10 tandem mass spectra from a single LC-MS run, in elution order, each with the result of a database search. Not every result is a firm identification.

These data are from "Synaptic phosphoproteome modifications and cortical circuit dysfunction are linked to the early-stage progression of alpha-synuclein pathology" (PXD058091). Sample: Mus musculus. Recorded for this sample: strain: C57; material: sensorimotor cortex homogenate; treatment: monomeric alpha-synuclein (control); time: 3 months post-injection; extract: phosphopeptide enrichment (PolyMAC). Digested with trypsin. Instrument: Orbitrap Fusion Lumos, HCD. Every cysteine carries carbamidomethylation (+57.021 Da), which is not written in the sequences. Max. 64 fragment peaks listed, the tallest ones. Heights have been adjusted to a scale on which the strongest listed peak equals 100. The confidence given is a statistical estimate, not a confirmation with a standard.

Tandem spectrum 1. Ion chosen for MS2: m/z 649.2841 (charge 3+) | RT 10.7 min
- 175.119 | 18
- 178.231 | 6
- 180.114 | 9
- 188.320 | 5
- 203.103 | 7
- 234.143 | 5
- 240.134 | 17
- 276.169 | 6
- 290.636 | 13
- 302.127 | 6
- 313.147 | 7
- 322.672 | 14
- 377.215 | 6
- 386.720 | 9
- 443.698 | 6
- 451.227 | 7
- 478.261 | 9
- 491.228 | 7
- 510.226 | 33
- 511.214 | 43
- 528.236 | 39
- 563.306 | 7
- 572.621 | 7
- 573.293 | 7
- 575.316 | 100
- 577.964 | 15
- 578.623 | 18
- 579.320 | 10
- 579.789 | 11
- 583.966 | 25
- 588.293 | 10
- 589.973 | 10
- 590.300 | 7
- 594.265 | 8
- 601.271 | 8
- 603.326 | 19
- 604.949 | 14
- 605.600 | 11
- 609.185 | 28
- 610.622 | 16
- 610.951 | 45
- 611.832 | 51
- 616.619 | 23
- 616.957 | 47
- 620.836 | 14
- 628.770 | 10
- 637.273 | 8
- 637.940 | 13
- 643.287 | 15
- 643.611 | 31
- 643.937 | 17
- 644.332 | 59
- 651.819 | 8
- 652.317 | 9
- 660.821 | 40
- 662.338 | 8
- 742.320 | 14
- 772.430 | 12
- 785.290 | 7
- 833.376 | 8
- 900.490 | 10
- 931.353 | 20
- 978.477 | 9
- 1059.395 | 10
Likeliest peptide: QCRT[Phospho]PPQQKS[Phospho]PTTTR [0.99]
Theoretical neutral mass: 1944.8278 Da
Peak labels: {"y1": 175.119, "y2": 276.169, "y3": 377.215, "y4": 478.261, "y5": 575.316, "y6": 742.320, "y11^2": 660.821, "y6-98": 644.332, "y6-98^2": 322.672, "y7-98": 772.430, "y7-98^2": 386.720, "y8-98": 900.490, "y8-17^2": 491.228, "y10-98^2": 563.306, "y11-98^2": 611.832, "y11-18^2": 651.819, "y11-17^2": 652.317, "b4-98": 528.236, "b4-17": 609.185, "b5-98^2": 313.147, "b7-17": 931.353, "b8-17": 1059.395, "b9-17^2": 594.265, "b10-98^2": 637.273, "precursor-98^3": 616.619, "precursor-18^3": 643.287, "precursor-17^3": 643.611, "TT internal": 203.103, "precursor-98^3 isotope": 616.957}

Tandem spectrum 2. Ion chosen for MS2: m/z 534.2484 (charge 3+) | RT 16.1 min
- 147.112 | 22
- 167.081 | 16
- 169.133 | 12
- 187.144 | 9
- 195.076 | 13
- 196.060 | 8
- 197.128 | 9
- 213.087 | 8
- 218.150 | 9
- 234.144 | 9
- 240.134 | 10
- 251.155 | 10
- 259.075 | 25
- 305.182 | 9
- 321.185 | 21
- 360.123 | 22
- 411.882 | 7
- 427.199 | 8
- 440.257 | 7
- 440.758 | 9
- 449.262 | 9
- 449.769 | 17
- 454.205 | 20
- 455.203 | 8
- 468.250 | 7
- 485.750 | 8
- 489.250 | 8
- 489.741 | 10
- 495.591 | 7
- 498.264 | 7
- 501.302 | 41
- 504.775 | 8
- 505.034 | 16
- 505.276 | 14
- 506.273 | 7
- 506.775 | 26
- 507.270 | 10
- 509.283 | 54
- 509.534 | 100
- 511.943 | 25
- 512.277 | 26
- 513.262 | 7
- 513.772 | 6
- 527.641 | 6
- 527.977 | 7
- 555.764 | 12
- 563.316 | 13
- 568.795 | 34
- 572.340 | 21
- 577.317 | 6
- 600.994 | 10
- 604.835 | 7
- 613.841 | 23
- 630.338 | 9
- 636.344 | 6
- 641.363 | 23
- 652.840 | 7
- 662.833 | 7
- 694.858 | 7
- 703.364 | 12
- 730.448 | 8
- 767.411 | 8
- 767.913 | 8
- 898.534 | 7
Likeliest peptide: EM[Oxidation]TLDQKS[Phospho]PEKAK [0.99]
Theoretical neutral mass: 1599.7215 Da
Peak labels: {"y1": 147.112, "y2": 218.150, "y5": 572.340, "y9^2": 555.764, "y11^2": 662.833, "y6-98": 641.363, "y6-98^2": 321.185, "y8-98^2": 449.262, "y8-17^2": 489.741, "y9-98^2": 506.775, "y10-98^2": 563.316, "y11-98^2": 613.841, "b2-64": 213.087, "b2-18": 259.075, "b3-18": 360.123}

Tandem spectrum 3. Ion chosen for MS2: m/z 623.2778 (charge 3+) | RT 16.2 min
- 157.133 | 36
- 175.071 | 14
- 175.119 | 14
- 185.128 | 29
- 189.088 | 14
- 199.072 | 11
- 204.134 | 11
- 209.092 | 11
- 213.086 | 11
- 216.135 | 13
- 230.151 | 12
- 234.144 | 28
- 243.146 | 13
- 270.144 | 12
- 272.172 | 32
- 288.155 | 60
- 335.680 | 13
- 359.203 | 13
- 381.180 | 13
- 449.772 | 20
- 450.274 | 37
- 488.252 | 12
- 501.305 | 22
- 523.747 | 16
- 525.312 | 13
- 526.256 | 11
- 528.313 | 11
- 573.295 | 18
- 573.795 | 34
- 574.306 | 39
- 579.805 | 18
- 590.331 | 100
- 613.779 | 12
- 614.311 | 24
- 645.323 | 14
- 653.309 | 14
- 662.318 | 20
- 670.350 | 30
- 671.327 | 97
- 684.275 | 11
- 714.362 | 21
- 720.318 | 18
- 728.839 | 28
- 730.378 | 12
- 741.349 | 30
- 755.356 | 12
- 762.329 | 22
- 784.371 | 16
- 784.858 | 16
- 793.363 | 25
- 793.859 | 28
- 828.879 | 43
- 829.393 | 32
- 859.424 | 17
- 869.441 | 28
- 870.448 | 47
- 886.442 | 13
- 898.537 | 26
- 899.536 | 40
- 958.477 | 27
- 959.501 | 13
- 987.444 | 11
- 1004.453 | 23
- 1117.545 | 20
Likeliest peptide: IAEDPSRDGPSPTSGS[Phospho]SK [0.30] or IAEDPSRDGPSPTSGSS[Phospho]K [0.20] or IAEDPSRDGPS[Phospho]PTSGSSK [0.20] or IAEDPSRDGPSPTS[Phospho]GSSK [0.15]
Peak labels (best match): {"y2": 234.144, "y14^2": 720.318, "b2": 185.128, "b5": 526.256, "b13^2": 662.318, "y2-18": 216.135, "y7-98": 645.323, "y10-98": 886.442, "y14-98^2": 671.327, "y15-98^2": 728.839, "y16-98^2": 793.363, "y17-98^2": 828.879, "b13-18^2": 653.309, "a2": 157.133, "y16-98^2 isotope": 793.859}

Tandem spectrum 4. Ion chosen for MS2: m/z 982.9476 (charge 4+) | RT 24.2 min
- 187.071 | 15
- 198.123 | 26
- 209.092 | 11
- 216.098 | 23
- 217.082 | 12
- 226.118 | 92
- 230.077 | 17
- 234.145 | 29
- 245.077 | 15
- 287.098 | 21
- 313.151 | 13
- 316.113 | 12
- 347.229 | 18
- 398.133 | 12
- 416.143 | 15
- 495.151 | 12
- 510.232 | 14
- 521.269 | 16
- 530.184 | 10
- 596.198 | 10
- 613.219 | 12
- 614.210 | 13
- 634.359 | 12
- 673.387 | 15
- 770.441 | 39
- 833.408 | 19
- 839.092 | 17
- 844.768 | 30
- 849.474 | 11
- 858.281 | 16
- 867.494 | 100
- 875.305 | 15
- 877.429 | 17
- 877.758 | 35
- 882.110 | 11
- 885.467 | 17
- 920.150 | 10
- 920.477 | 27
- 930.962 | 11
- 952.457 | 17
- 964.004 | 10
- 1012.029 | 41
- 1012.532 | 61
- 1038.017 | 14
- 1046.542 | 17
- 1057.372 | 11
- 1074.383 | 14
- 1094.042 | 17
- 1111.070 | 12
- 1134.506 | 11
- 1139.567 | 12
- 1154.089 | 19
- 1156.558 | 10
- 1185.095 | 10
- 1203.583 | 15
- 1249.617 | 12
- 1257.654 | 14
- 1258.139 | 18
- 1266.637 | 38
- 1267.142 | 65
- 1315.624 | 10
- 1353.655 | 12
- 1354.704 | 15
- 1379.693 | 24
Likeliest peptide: DGGGENTDEAQPQPQSQS[Phospho]PSSNKRPSNSTPPPTQLSK [0.85]
Theoretical neutral mass: 3927.7508 Da
Peak labels: {"y2": 234.145, "y3": 347.229, "y6": 673.387, "y7": 770.441, "y8": 867.494, "y19^2": 1012.029, "y24^2": 1315.624, "y24^3": 877.429, "y26^3": 952.457, "b3": 230.077, "b4": 287.098, "b5": 416.143, "b6": 530.184, "b9": 875.305, "y8-18": 849.474, "y20-98^2": 1046.542, "y22-98^2": 1154.089, "y24-98^2": 1266.637, "b5-18": 398.133, "b7-18": 613.219, "b7-17": 614.210, "b9-17": 858.281, "b11-17": 1057.372, "PQS internal": 313.151, "DEA internal": 316.113, "PPPTQ internal": 521.269, "PPPTQL internal": 634.359, "y24^3 isotope": 877.758, "y19^2 isotope": 1012.532, "y24-98^2 isotope": 1267.142}

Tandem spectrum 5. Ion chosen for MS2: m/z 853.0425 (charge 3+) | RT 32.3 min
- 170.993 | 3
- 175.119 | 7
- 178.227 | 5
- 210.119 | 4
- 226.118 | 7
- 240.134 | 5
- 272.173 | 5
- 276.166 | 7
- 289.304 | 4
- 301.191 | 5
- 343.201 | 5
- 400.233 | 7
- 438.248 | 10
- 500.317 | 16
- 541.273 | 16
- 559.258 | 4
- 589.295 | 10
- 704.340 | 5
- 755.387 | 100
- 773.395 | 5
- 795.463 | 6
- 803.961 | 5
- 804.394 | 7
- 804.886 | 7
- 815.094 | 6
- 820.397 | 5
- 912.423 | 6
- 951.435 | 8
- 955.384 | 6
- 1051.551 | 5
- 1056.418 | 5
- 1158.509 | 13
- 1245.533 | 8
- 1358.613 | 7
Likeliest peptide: SRDLS[Phospho]PPDNHLSPQNDDSPETR [0.60] or S[Phospho]RDLSPPDNHLSPQNDDSPETR [0.25]
Peak labels (best match): {"y1": 175.119, "y2": 276.166, "y5": 589.295, "y10": 1158.509, "y11": 1245.533, "y12": 1358.613, "b5-98": 541.273}

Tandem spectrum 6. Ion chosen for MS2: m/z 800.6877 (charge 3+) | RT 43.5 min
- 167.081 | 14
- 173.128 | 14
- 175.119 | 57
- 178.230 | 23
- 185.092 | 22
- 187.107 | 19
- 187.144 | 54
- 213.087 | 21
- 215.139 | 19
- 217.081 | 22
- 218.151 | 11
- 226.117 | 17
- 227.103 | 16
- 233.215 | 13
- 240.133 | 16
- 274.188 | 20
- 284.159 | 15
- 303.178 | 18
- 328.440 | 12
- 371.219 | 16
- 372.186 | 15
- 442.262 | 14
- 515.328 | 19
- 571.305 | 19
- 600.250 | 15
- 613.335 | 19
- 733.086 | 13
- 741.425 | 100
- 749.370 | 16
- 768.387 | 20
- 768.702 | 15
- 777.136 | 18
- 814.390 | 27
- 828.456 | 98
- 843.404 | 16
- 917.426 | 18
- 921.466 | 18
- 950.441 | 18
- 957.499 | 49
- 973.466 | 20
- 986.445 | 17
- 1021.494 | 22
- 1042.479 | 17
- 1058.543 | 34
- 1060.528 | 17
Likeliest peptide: TLKES[Phospho]DSAEGDETESPEQLVR [0.55] or TLKESDS[Phospho]AEGDETESPEQLVR [0.40]
Peak labels (best match): {"y1": 175.119, "y2": 274.188, "y4": 515.328, "y6": 741.425, "y6^2": 371.219, "y7": 828.456, "y8": 957.499, "y9": 1058.543, "b2": 215.139, "b7-98^2": 372.186, "b8-98": 814.390, "a2": 187.144, "SP-18 internal": 167.081, "SP internal": 185.092, "ES internal": 217.081, "PE internal": 227.103}

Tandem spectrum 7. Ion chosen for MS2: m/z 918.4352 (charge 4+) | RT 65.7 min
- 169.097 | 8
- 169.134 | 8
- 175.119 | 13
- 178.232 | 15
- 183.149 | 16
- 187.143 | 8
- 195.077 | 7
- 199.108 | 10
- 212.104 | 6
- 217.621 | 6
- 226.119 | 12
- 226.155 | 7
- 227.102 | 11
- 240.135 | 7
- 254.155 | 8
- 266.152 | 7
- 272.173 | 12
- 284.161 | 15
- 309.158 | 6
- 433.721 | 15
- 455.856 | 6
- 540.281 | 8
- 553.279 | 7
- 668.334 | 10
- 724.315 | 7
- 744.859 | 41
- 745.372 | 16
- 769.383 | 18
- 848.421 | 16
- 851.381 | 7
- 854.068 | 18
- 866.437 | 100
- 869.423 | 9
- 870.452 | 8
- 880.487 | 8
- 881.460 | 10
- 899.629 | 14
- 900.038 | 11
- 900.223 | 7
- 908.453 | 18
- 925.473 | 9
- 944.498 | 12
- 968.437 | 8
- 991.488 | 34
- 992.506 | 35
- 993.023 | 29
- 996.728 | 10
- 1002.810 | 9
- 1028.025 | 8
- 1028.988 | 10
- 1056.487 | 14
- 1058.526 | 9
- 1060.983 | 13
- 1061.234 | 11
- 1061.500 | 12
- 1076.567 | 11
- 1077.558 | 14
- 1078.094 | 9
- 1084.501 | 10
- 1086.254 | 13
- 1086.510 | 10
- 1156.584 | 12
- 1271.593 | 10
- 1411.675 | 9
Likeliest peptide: ITSVSTGNLCTEEQS[Phospho]PPPRPEAYPIPTQTYTR [0.30] or ITS[Phospho]VSTGNLCTEEQSPPPRPEAYPIPTQTYTR [0.10] or IT[Phospho]SVSTGNLCTEEQSPPPRPEAYPIPTQTYTR [0.10] or ITSVS[Phospho]TGNLCTEEQSPPPRPEAYPIPTQTYTR [0.05]
Peak labels (best match): {"y1": 175.119, "y4": 540.281, "y5": 668.334, "y6": 769.383, "y7": 866.437, "y7^2": 433.721, "y9": 1076.567, "y17^2": 992.506, "y7-18": 848.421, "b3-18": 284.161, "a2": 187.143}

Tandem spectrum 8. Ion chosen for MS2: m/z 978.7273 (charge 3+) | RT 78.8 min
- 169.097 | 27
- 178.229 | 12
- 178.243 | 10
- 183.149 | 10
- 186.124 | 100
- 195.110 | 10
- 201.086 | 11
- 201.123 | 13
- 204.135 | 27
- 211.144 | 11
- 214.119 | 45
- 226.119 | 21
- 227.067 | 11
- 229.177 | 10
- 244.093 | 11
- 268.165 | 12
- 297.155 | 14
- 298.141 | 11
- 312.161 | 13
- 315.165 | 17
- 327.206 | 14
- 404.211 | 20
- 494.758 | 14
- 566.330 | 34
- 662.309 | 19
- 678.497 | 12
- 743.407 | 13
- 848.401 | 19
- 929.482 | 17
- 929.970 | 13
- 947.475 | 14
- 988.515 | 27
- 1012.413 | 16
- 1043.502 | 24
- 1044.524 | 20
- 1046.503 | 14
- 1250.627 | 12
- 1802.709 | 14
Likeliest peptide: NVLSDS[Phospho]VES[Phospho]SDDEFFDAREEVAEGK [0.15] or NVLSDS[Phospho]VESS[Phospho]DDEFFDAREEVAEGK [0.10] or NVLSDSVES[Phospho]S[Phospho]DDEFFDAREEVAEGK [0.10] or NVLS[Phospho]DSVES[Phospho]SDDEFFDAREEVAEGK [0.05]
Peak labels (best match): {"y2": 204.135, "y4": 404.211, "y9": 988.515, "y9^2": 494.758, "b2": 214.119, "b3": 327.206, "y3-18": 315.165, "a2": 186.124}

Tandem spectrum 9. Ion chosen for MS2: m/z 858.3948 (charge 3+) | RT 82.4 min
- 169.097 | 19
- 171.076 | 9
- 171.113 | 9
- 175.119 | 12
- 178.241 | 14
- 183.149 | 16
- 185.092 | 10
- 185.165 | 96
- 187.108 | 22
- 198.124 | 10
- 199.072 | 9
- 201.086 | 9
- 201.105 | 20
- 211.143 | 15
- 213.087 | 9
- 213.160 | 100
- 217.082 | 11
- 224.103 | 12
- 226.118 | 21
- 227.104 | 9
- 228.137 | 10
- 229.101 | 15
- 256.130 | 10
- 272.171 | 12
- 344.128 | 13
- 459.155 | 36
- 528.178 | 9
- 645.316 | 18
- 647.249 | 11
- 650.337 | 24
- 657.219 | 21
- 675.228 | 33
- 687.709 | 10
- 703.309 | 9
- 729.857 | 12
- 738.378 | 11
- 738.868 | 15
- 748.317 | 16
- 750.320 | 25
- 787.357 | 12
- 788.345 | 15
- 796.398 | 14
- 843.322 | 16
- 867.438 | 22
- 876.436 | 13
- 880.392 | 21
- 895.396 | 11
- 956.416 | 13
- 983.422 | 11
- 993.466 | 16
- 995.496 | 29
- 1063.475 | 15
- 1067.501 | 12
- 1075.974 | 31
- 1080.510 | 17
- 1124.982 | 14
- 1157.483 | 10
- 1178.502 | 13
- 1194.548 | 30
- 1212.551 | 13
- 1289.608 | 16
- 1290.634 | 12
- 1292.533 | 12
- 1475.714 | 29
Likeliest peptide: LVLPMDDSEPALNSLDDTRHS[Phospho]PA [0.90] or LVLPMDDSEPALNSLDDT[Phospho]RHSPA [0.05]
Theoretical neutral mass: 2572.1516 Da
Peak labels (best match): {"y2": 187.108, "y6": 748.317, "y10": 1178.502, "y11": 1292.533, "y12^2": 703.309, "y14^2": 787.357, "y16^2": 895.396, "b2": 213.160, "y2-18": 169.097, "y3-98": 256.130, "y6-98": 650.337, "y8-98": 880.392, "y9-98": 993.466, "y10-98": 1080.510, "y11-98": 1194.548, "y14-98": 1475.714, "y14-98^2": 738.378, "a2": 185.165, "PMD internal": 344.128, "PMDD internal": 459.155, "PMDDSE internal": 675.228}

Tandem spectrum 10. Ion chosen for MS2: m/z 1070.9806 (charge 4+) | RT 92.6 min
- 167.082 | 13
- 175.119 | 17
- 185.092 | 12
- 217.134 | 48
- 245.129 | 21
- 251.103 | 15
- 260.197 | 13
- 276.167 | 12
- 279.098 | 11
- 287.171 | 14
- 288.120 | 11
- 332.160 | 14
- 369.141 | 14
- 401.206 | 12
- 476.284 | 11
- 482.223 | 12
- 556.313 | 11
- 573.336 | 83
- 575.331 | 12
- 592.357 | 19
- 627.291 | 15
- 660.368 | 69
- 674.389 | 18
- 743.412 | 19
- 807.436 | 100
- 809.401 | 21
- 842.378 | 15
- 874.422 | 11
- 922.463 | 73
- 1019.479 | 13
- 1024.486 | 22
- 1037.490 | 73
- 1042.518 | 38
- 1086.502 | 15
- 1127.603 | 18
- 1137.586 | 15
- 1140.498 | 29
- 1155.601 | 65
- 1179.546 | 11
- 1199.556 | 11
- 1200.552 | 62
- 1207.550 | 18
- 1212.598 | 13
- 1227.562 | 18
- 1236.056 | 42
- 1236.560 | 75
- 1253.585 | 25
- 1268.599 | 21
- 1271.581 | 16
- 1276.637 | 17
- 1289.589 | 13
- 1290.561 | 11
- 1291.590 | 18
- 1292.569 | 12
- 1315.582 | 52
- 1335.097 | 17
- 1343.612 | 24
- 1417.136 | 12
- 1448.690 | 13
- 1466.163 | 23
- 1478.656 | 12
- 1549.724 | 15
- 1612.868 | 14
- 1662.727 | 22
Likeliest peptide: VKEFGIS[Phospho]PSDIPFSQGGGSRPDLS[Phospho]PSYDYDDFSPSITR [0.75] or VKEFGIS[Phospho]PSDIPFSQGGGS[Phospho]RPDLSPSYDYDDFSPSITR [0.15]
Peak labels (best match): {"y1": 175.119, "y2": 276.167, "y4": 476.284, "y5": 573.336, "y5^2": 287.171, "y6": 660.368, "y7": 807.436, "y8": 922.463, "y9": 1037.490, "y10": 1200.552, "y11": 1315.582, "y12": 1478.656, "y14": 1662.727, "b6": 674.389, "b10": 1140.498, "b11": 1253.585, "b11^2": 627.291, "y5-17": 556.313, "y9-18": 1019.479, "y22-98^2": 1207.550, "y23-98^2": 1236.056, "y25-98^2": 1343.612, "y26-98^2": 1417.136, "b7-98": 743.412, "b10-98": 1042.518, "b11-98": 1155.601, "b11-17": 1236.560, "PS-18 internal": 167.082, "PS internal": 185.092, "PF-28 internal": 217.134, "PF internal": 245.129, "SY internal": 251.103, "YD internal": 279.098, "PFS internal": 332.160}